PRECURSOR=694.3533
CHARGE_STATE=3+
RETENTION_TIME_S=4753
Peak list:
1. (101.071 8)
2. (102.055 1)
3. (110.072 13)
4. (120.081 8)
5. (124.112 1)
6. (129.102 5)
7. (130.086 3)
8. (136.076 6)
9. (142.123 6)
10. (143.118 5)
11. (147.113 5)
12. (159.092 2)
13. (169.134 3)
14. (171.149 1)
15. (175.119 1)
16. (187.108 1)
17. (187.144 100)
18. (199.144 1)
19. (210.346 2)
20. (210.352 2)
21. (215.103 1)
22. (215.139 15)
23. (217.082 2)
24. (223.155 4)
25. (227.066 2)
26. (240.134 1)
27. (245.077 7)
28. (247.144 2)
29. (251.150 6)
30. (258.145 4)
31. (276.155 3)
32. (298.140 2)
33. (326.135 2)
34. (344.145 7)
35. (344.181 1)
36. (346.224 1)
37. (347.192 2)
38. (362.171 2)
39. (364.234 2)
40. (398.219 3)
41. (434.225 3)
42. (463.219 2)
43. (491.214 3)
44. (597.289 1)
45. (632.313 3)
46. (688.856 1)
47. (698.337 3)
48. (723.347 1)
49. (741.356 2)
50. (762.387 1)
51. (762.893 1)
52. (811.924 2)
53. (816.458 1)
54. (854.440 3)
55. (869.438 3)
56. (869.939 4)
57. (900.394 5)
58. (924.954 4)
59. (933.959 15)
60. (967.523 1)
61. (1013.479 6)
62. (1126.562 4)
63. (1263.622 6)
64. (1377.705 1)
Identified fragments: 147.113 (y1), 276.155 (y2), 347.192 (y3), 434.225 (y4), 597.289 (y5), 698.337 (y6), 900.394 (y8), 1013.479 (y9), 1126.562 (y10), 1263.622 (y11), 632.313 (y11^2), 688.856 (y12^2), 762.387 (y13^2), 811.924 (y14^2), 869.438 (y15^2), 933.959 (y16^2), 215.139 (b2), 344.181 (b3), 129.102 (y1-H2O), 130.086 (y1-NH3), 258.145 (y2-H2O), 924.954 (y16-H2O^2), 187.144 (a2), 187.108 (internal DV-CO), 215.103 (internal DV), 217.082 (internal DT), 223.155 (internal IH-CO), 227.066 (internal ED-H2O), 245.077 (internal ED), 247.144 (internal VF), 251.150 (internal IH), 326.135 (internal EDV-H2O), 344.145 (internal EDV), 362.171 (internal DVF), 364.234 (internal IHL), 398.219 (internal FIH), 491.214 (internal EDVF), 102.055 (Imm-E), 110.072 (Imm-H), 120.081 (Imm-F), 136.076 (Imm-Y), 762.893 (y13^2 isotope), 869.939 (y15^2 isotope)
ID: TIEDVFIHLLSDTYSAEK, 99%
PTMs: none
Elemental formula: C94H145N21O32
Monoisotopic mass: 2080.0365 Da
Intensity explained: 85%
Cleavages seen: 15 of 17
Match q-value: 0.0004
Organism: Escherichia coli
Residues whose order the peaks leave open: T1-I2, S11-D12

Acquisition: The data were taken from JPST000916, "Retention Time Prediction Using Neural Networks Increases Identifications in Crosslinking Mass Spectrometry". Species: Escherichia coli. Experimental condition: strain: K-12 BW25113; material: cell lysate (soluble high molecular weight proteome); treatment: crosslinked with disuccinimidyl suberate; extract: SEC fractions pooled, SCX and hSAX fractionation; fraction: SCX 18, hSAX 10. Digest: trypsin. The instrument used was Q Exactive.